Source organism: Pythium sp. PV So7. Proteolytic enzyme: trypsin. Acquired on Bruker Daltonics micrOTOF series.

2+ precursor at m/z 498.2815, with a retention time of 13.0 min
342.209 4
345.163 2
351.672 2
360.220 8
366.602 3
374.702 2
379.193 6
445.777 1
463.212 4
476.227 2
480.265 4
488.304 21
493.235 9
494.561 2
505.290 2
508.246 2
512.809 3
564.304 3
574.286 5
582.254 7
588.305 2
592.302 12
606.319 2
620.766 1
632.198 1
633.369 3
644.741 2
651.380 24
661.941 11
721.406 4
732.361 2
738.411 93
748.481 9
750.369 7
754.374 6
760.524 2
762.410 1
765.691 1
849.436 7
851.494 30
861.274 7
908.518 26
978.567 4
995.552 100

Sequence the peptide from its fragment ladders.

A neutral mass of 994.548 Da follows from the precursor at m/z 498.2815 with charge 2+.

y fragments, read from the C-terminus, starting with one water and one proton (19.018):
y? 360.220: +341.202 = a gap (residues unknown)
y? 651.380: +291.160 = possibly K + Y (order not shown)
y? 738.411: +87.031 = S
y? 851.494: +113.083 = L/I
y? 908.518: +57.024 = G
Last y ion to whole peptide (MH+): 87.04 = S

Here is the b series, read from the N-terminus and starting from a proton (1.007):
b? 508.246: +507.239 = a gap (residues unknown)
b? 750.369: +242.123 = possibly E + L/I, or K + N (order not shown)
b? 849.436: +99.067 = V
Delta mass, final b ion to full peptide (MH+ minus water): 128.11 = K

Between the cleavages of b 508.246 and y 651.380, by the precursor mass: 163.06 = Y
Between the cleavages of b 508.246 and y 360.220, by the precursor mass: 128.10 = K
Between the cleavages of b 750.369 and y 360.220, by the precursor mass: 114.03 = N

The spectrum is assigned to SGLSYKNVK, calculated mass 994.545 Da. The masses do not tell L from I, so that choice is not read from the ladders.

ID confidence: 99%
Ions assigned:
m/z 342.209: y3-H2O
m/z 360.220: y3
m/z 379.193: int(SYK)
m/z 493.235: int(SYKN)
m/z 508.246: b5
m/z 651.380: y5
m/z 732.361: b7-H2O
m/z 738.411: y6
m/z 750.369: b7
m/z 849.436: b8
m/z 851.494: y7
m/z 908.518: y8
m/z 995.552: precursor